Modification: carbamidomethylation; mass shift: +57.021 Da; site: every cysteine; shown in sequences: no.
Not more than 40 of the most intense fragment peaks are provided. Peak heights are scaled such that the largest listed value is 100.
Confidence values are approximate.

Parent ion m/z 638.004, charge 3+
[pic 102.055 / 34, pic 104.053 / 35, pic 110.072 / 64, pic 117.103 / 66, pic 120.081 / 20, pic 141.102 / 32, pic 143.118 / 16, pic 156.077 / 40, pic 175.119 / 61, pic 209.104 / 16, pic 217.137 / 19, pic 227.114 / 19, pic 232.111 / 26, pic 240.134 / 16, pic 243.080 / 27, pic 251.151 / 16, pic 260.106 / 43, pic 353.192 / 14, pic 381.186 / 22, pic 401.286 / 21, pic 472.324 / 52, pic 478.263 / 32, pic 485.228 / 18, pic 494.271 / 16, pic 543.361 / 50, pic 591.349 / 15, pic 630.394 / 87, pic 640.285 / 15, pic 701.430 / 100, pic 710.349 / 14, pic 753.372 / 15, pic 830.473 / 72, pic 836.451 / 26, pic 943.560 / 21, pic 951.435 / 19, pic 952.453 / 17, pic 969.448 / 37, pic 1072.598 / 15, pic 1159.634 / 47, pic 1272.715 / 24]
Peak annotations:
* 175.119 = y1+
* 401.286 = y3+
* 472.324 = y4+
* 543.361 = y5+
* 630.394 = y6+
* 701.430 = y7+
* 830.473 = y8+
* 943.560 = y9+
* 1072.598 = y10+
* 1159.634 = y11+
* 1272.715 = y12+
* 260.106 = b2+
* 640.285 = b6+
* 753.372 = b7+
* 969.448 = b9+
* 485.228 = b9++
* 951.435 = b9-H2O+
* 232.111 = a2+
* 209.104 = internal-AH
* 251.151 = internal-HL
* 381.186 = internal-ATAH
* 102.055 = imm. E
* 110.072 = imm. H
Proposed sequence: VCATAHLSEIEASAALLR [99%]
Modified residues: only the fixed ones | Chemical formula: C81H138N24O27S | Calculated mass: 1910.9884 Da | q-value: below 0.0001 | Protein match: Cilia- and flagella-associated protein 61 (CFAP61, A8IF44) | Taxon: Chlamydomonas reinhardtii | Stretches of unproven order: V1-C2, A3-H6

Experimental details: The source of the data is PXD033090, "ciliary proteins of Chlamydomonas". Sample origin: Chlamydomonas reinhardtii. Sample details: strain: 21gr (CC-1690, mt+); genotype: wild type; material: cilia. Proteins were cut into peptides with trypsin. These are HCD spectra acquired on Q Exactive HF.